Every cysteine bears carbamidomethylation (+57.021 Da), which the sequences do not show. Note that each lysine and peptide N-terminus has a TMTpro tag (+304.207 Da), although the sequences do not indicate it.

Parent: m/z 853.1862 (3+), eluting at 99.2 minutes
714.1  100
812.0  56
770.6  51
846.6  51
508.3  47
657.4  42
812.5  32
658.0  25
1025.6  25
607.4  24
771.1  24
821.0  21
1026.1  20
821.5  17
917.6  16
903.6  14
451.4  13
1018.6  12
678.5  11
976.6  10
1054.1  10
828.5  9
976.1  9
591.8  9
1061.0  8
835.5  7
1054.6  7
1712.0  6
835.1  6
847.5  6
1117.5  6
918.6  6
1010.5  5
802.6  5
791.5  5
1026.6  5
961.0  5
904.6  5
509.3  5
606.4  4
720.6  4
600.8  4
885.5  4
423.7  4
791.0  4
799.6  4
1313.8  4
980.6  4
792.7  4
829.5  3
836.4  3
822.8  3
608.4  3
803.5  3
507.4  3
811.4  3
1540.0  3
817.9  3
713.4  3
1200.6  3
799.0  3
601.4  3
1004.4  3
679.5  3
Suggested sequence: VSDPVTPSLILITAPAAVGK
How sure: secure
PTMs: only the fixed ones
Precursor mass error: -0.8 ppm
Bond coverage: 13 of 19
From protein: Uncharacterized protein (KY5_4213, A0A291QBZ8)
Protein positions: 46-65
Neutral mass: 2556.537 Da
Residues the ladder does not order: V1-D3, P4-V5, P7-L9, P15-A16
Marked peaks:
ion	m/z
y(1)	451.4
y(2)	508.3
y(2) isotope	509.3
b(3)	606.4
y(3)	607.4
y(3) isotope	608.4
b(10)++	657.4
y(4)	678.5
b(11)++	714.1
b(12)++	770.6
b(5)	802.6
b(5) isotope	803.5
b(13)-H2O++	812.0
b(13)++	821.0
y(6)-H2O or y(14)++	828.5
y(6)	846.6
b(6)-H2O	885.5
b(6)	903.6
b(6) isotope	904.6
y(7)	917.6
y(7) isotope	918.6
b(17)++	976.1
y(8)	1018.6
b(18)++	1026.1
b(19)++	1054.1
b(9)	1200.6
b(10)	1313.8
b(12)	1540.0
b(14)	1712.0

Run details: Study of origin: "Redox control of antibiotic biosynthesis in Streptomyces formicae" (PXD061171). This sample is of Streptomyces formicae origin. Recorded for this sample: material: whole-cell biomass; medium: SFM agar; time: 5 days growth. The protease used was trypsin. Acquisition details: instrument Orbitrap Eclipse, fragmentation CID. Fragment tolerance: 0.5 m/z.